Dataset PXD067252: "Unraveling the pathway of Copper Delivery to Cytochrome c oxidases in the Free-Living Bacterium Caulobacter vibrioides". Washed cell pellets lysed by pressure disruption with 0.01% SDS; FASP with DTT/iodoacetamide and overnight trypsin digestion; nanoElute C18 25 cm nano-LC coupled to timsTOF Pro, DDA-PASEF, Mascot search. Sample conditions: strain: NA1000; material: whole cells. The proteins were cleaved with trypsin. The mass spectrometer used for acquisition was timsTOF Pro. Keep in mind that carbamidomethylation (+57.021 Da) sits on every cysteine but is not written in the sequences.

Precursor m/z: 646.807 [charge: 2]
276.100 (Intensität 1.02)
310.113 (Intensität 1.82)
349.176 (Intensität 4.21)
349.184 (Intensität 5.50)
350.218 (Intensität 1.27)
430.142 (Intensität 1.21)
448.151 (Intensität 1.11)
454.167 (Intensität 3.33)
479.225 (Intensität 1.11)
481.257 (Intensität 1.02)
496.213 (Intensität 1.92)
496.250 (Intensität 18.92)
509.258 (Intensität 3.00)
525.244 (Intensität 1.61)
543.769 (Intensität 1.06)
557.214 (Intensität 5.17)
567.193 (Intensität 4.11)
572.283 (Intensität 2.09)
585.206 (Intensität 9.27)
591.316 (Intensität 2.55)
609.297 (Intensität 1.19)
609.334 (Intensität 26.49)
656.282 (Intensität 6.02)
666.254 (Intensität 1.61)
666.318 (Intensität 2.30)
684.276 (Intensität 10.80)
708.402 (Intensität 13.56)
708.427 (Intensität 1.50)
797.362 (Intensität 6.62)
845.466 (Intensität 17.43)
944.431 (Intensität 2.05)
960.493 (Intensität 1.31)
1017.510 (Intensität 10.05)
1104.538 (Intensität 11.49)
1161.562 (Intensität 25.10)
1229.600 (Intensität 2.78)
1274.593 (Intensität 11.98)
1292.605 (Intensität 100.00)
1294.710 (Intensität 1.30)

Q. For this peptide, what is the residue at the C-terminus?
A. Residue: arginine (R).

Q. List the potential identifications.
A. MGSGDHVIFSSR
Match confidence: very strong

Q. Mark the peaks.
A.
276.100 → b3
310.113 → internal-GDH
349.184 → y3
350.218 → internal-HVI
430.142 → b5-H2O
448.151 → b5
479.225 → y4-NH3
496.250 → y4
509.258 → y9^2+
543.769 → y10-H2O^2+
557.214 → a6
567.193 → b6-H2O
572.283 → y11-H2O^2+
585.206 → b6
591.316 → y5-H2O
609.334 → y5
656.282 → a7
684.276 → b7
708.402 → y6
797.362 → b8
845.466 → y7
944.431 → b9
960.493 → y8
1017.510 → y9
1104.538 → y10
1161.562 → y11
1292.605 → p